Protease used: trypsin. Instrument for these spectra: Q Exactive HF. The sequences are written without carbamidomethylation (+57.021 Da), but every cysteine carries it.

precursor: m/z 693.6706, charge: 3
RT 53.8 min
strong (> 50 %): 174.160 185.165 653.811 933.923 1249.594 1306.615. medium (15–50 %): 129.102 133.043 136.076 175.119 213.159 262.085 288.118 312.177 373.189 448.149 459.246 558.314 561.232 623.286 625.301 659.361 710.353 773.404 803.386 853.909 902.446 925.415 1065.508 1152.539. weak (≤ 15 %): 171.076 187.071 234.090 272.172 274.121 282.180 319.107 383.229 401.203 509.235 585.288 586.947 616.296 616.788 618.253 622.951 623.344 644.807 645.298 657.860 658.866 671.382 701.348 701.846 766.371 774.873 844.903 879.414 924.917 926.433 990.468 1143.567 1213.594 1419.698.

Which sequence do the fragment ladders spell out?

The 3+ precursor ion, m/z 693.6706, has neutral mass 2077.990 Da.

Start at 19.018 (water plus a proton) and follow the y series from the C-terminus:
y1 175.119: +156.101 = R
y2 312.177: +137.058 = H
y3 459.246: +147.069 = F
y4 558.314: +99.068 = V
y5 659.361: +101.047 = T
y6 773.404: +114.043 = N
y7 902.446: +129.042 = E
y8 1065.508: +163.062 = Y
y9 1152.539: +87.031 = S
y10 1249.594: +97.055 = P
y12 1419.698: +170.104 = possibly A + V, or G + L/I (order not shown)
MH+ minus the last y ion: 659.30 = a gap of unknown composition

b series, read from the N-terminus, starting from a proton (1.007):
b2 213.159: +212.152 = possibly L/I + V (order not shown)
b3 373.189: +160.030 = C(+57.02)

Joining the ladders at b 373.189 and y 1419.698: 287.12 = possibly T + W (order not shown)

Putting the steps together: <212.152>C<287.12><170.104>PSYENTVFHR. This is not a full sequence.

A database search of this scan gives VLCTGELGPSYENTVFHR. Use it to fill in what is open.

- VL: calculated 212.152, observed 212.152
- TGE: calculated 287.112, observed 287.12
- LG: calculated 170.106, observed 170.104
Calculated mass 2077.989 Da; observed 2077.990 Da.

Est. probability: 99%
Annotation: 175.119 [y1+]; 312.177 [y2+]; 459.246 [y3+]; 558.314 [y4+]; 659.361 [y5+]; 773.404 [y6+]; 902.446 [y7+]; 1065.508 [y8+]; 1152.539 [y9+]; 1249.594 [y10+]; 625.301 [y10++]; 653.811 [y11++]; 1419.698 [y12+]; 710.353 [y12++]; 774.873 [y13++]; 803.386 [y14++]; 853.909 [y15++]; 933.923 [y16++]; 622.951 [y16+++]; 990.468 [y17++]; 213.159 [b2+]; 373.189 [b3+]; 616.296 [y10-H2O++]; 616.788 [y10-NH3++]; 644.807 [y11-H2O++]; 645.298 [y11-NH3++]; 701.348 [y12-H2O++]; 701.846 [y12-NH3++]; 844.903 [y15-H2O++]; 924.917 [y16-H2O++]; 925.415 [y16-NH3++]; 185.165 [a2+]; 187.071 [internal-GE]; 234.090 [internal-CT-CO]; 262.085 [internal-CT]; 274.121 [internal-LC]; 288.118 [internal-TGE]; 319.107 [internal-CTG]; 401.203 [internal-TGEL]; 448.149 [internal-CTGE]; 133.043 [Imm-C(cam)]; 136.076 [Imm-Y]; 623.286 [y16+++ isotope]